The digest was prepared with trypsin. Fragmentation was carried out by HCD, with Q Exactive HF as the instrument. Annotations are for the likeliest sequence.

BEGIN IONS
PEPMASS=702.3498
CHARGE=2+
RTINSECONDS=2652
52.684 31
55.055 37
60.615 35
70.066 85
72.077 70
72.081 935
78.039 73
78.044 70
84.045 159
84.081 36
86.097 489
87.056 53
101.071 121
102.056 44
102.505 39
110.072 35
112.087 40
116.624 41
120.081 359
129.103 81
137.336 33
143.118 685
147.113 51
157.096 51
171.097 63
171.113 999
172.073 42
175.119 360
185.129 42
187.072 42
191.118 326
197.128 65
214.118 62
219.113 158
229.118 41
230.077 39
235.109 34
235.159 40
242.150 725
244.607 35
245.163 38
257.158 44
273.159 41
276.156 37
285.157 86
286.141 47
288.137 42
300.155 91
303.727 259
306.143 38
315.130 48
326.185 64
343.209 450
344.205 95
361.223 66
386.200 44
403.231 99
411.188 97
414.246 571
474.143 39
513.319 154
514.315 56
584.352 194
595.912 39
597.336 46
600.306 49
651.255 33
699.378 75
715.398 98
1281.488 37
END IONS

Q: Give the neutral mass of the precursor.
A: Multiplying (m/z − 1.00728) by 2 gives a neutral mass of 1402.685 Da.

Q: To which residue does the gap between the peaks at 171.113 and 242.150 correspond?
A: With a residue mass of 71.037, alanine (A) matches the gap of 71.037.

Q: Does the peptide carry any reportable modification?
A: None.

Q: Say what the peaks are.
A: 175.119 (y1), 343.209 (y3), 414.246 (y4), 513.319 (y5), 584.352 (y6), 699.378 (y7), 171.113 (b2), 242.150 (b3), 326.185 (y3-NH3), 143.118 (a2), 187.072 (int(DA)), 191.118 (int(AF-CO)), 219.113 (int(AF)), 230.077 (int(ND)), 235.109 (int(FS)), 286.141 (int(DAV)), 306.143 (int(AFS)), 70.066 (P immonium), 72.081 (V immonium), 87.056 (N immonium), 112.087 (R-NH3 immonium), 120.081 (F immonium)

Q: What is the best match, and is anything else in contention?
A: {"AVAFSNDDAVAPAR": "99%"}

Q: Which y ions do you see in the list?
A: y1, y3, y4, y5, y6 and y7.

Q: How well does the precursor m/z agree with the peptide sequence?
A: m/z (calc) = 702.3493; error = +0.7 ppm.

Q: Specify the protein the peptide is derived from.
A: Large ribosomal subunit protein uL10 (rplJ, A0A3F3HHF4), residues 82 to 95.